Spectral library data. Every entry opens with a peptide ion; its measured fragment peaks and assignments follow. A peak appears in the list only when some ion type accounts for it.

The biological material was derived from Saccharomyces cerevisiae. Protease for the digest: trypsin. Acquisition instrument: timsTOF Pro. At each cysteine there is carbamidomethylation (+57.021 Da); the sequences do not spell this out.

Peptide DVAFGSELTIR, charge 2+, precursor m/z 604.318
-----
215.101/8 [b2]
219.110/2 [int AF]
276.132/5 [int AFG]
286.138/10 [b3]
389.248/7 [y3]
433.205/6 [b4]
461.753/6 [y8²⁺]
488.268/2 [y9-H2O²⁺]
502.334/13 [y4]
631.372/6 [y5]
718.407/14 [y6]
758.402/2 [y7-NH3]
775.428/100 [y7]
801.375/2 [b8-H2O]
922.497/36 [y8]
993.535/37 [y9]
-----
Match probability: 99%